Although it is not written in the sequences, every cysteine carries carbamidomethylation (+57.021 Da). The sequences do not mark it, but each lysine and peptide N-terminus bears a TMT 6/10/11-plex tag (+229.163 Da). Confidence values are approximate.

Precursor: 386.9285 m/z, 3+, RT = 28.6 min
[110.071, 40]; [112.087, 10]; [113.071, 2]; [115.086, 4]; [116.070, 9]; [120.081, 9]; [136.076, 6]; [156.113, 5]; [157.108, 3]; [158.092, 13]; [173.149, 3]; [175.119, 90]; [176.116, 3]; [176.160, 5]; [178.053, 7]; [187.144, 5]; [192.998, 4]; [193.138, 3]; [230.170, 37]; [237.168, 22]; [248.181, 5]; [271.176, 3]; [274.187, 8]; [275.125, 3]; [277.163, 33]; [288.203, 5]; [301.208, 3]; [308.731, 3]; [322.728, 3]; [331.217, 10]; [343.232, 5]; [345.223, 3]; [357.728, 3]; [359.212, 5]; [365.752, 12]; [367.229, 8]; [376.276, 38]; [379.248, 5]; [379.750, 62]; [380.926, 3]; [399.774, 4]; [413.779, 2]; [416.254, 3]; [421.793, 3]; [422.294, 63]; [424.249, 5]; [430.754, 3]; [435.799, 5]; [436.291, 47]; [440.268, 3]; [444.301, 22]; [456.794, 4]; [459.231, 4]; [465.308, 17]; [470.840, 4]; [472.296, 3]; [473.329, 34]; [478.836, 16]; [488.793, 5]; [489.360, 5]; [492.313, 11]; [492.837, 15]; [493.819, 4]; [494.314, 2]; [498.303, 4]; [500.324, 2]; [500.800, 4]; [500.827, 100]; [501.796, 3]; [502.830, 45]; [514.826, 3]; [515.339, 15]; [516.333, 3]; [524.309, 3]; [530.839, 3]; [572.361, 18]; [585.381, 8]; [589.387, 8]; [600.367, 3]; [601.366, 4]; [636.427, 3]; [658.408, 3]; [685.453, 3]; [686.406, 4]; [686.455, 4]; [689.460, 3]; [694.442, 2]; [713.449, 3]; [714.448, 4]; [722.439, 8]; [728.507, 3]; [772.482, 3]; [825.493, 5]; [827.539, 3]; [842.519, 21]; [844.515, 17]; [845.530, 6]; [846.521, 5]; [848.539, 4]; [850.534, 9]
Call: KGVAGLR - secure, 99%
Elemental formula: C46[13C]8H97N13[15N]2O12
Calculated mass: 1157.7650 Da
Matched intensity: 21%
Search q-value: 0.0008
Source protein: E3 ubiquitin-protein ligase RNF146 (Rnf146, Q9CZW6)
Residues: 177-183
Protein's organism: Mus musculus
Observed mass: 1157.764 Da
Interpreted peaks: 112.087 [Imm-R-17], 157.108 [y1-18], 158.092 [y1-17], 175.119 [y1], 230.170 [tag ion], 271.176 [y2-17], 288.203 [y2], 322.728 [b2^2], 345.223 [y3], 380.926 [p-18^3], 416.254 [y4], 436.291 [b5^2], 492.837 [b6^2], 498.303 [y5-17]

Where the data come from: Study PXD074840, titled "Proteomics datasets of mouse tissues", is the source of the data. The sample derives from Mus musculus. Tissue-resolved proteome and N-glycoproteome atlas of adult male and female C57BL/6N mice across many tissues. Each tissue was analysed as a TMT 11-plex set of five males and five females plus a pooled reference. Recorded for this sample: strain: C57BL/6N; sex: male and female mixed in TMT set. Enzyme: trypsin. How were the spectra acquired? On Orbitrap Exploris 240, using HCD.